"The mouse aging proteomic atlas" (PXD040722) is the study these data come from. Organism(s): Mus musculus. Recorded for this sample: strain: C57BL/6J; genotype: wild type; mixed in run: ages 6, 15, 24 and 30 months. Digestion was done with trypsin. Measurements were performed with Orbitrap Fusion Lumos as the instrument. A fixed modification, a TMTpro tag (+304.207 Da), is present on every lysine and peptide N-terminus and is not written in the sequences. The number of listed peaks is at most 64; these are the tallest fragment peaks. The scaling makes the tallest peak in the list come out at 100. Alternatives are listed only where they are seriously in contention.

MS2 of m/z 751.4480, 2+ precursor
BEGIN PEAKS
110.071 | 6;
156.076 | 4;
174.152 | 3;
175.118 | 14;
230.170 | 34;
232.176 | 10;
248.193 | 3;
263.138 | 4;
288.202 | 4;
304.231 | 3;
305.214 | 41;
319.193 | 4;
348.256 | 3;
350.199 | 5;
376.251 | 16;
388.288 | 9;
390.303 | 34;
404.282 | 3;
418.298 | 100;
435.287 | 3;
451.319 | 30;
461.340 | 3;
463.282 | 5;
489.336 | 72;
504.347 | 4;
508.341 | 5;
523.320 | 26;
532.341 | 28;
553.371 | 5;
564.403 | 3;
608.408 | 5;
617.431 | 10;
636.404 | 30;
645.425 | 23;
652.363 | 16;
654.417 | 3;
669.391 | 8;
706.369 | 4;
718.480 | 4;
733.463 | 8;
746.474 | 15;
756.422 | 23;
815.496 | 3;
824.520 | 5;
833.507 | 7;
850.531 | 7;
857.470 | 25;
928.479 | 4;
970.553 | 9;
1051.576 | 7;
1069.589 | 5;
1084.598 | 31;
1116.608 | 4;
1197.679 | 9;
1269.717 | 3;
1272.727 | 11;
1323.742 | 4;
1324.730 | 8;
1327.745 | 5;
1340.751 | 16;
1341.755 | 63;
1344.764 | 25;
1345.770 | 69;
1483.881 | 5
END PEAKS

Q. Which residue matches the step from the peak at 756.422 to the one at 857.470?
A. The gap equals 101.048 and corresponds to threonine (T), which has a residue mass of 101.048.

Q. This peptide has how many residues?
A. Number of residues: 7.

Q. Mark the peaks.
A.
m/z 451.319: y1 +K
m/z 669.391: y2 +W[Dioxidation]
m/z 756.422: y3 +S
m/z 857.470: y4 +T
m/z 970.553: y5 +L
m/z 1084.598: y6 +N
m/z 418.298: b1 +L
m/z 532.341: b2 +N
m/z 645.425: b3 +L
m/z 746.474: b4 +T
m/z 833.507: b5 +S
m/z 1051.576: b6 +W[Dioxidation]
m/z 652.363: y2-NH3
m/z 815.496: b5-H2O
m/z 390.303: a1
m/z 504.347: a2
m/z 617.431: a3
m/z 718.480: a4
m/z 305.214: cleaved tag

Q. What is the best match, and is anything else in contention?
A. LNLTSW[Dioxidation]K
Assignment confidence: 90%
Other contenders: nothing close

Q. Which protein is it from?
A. Myeloperoxidase (Mpo, P11247), residues 710 to 716.

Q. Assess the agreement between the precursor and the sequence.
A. Computed m/z 751.4471, giving +1.1 ppm error.

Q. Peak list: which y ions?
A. y1, y2, y3, y4, y5 and y6.

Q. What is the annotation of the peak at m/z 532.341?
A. For m/z 532.341, the assignment is b2: the first 2 residues (LN), charge 1+.